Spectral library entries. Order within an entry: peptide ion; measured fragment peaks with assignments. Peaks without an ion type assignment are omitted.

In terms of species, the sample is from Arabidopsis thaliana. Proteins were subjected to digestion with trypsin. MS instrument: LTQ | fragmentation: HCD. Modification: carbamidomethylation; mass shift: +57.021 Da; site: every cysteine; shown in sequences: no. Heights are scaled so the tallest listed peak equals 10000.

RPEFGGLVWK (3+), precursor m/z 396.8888
102.055 / 492 <E immonium>
120.081 / 10000 <F immonium>
129.102 / 2612 <y1-H2O>
130.086 / 2035 <y1-NH3>
143.118 / 986 <GL-CO internal>
147.112 / 3721 <y1>
159.091 / 1241 <W immonium>
171.112 / 344 <GL internal>
185.164 / 427 <LV-CO internal>
213.159 / 529 <LV internal>
228.134 / 535 <GGL internal>
254.160 / 2683 <b2>
258.161 / 530 <VW-CO internal>
286.155 / 589 <VW internal>
316.164 / 394 <y2-NH3>
327.202 / 294 <GGLV internal>
333.192 / 2920 <y2>
365.192 / 820 <b3-H2O>
383.203 / 3796 <b3>
432.259 / 2007 <y3>
502.279 / 369 <a4>
530.271 / 713 <b4>
545.347 / 398 <y4>
587.289 / 488 <b5>
602.367 / 736 <y5>
616.317 / 315 <a6>
644.312 / 1851 <b6>
659.386 / 957 <y6>
Probability correct: 0.99

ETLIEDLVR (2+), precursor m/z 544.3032
102.055 / 1074 <a1>
175.119 / 3284 <y1>
203.103 / 1808 <a2>
213.086 / 3062 <b2-H2O>
231.097 / 1341 <b2>
326.170 / 2147 <b3-H2O>
387.269 / 2008 <y3>
502.299 / 3420 <y4>
613.330 / 778 <y5-H2O>
631.339 / 10000 <y5>
744.423 / 5626 <y6>
857.508 / 2868 <y7>
Probability correct: 0.99

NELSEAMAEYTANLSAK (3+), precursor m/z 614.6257
102.055 / 3280 <E immonium>
104.053 / 3310 <M immonium>
129.102 / 969 <y1-H2O>
130.086 / 545 <y1-NH3>
136.075 / 10000 <Y immonium>
147.113 / 1341 <y1>
173.092 / 1170 <TA internal>
199.072 / 876 <SE-H2O internal>
200.139 / 1475 <y2-H2O>
201.087 / 2220 <EA internal>
201.122 / 899 <y2-NH3>
203.084 / 564 <AM internal>
216.098 / 2235 <a2>
217.081 / 893 <SE internal>
218.149 / 1251 <y2>
226.082 / 1027 <b2-H2O>
228.134 / 4466 <NL internal>
237.123 / 931 <YT-CO internal>
244.093 / 3513 <b2>
247.107 / 575 <YT-H2O internal>
265.118 / 1017 <YT internal>
288.118 / 1489 <SEA internal>
305.182 / 2276 <y3>
332.127 / 621 <EAM internal>
357.176 / 1972 <b3>
401.202 / 544 <LSEA internal>
418.264 / 1212 <y4>
532.309 / 1741 <y5>
603.346 / 3619 <y6>
626.277 / 710 <b6-H2O>
627.263 / 1032 <b6-NH3>
644.290 / 1759 <b6>
704.394 / 5124 <y7>
775.326 / 620 <b7>
867.455 / 3587 <y8>
978.493 / 537 <y9-H2O>
996.502 / 1330 <y9>
1067.536 / 922 <y10>
Probability correct: 0.99

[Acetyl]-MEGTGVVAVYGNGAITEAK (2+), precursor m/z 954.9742
129.102 / 643 <y1-H2O>
136.075 / 328 <Y immonium>
146.063 / 330 <a1>
147.113 / 638 <y1>
174.058 / 919 <b1>
187.071 / 332 <EG internal>
218.150 / 1832 <y2>
270.108 / 692 <EGT-H2O internal>
288.119 / 344 <EGT internal>
303.100 / 1230 <b2>
315.167 / 387 <GTGV internal>
327.201 / 445 <GVVA internal>
329.182 / 491 <y3-H2O>
347.192 / 572 <y3>
360.121 / 1855 <b3>
433.174 / 520 <a4>
443.159 / 1731 <b4-H2O>
448.240 / 2920 <y4>
461.169 / 1970 <b4>
500.180 / 10000 <b5-H2O>
518.191 / 3982 <b5>
561.323 / 1163 <y5>
589.264 / 675 <a6>
599.248 / 1309 <b6-H2O>
617.259 / 5679 <b6>
632.367 / 334 <y6>
689.384 / 1024 <y7>
698.318 / 657 <b7-H2O>
716.327 / 2469 <b7>
787.364 / 1722 <b8>
803.428 / 876 <y8>
860.447 / 3542 <y9>
886.432 / 331 <b9>
1023.509 / 4800 <y10>
1122.578 / 2372 <y11>
1193.615 / 3926 <y12>
1292.683 / 3132 <y13>
Probability correct: 0.99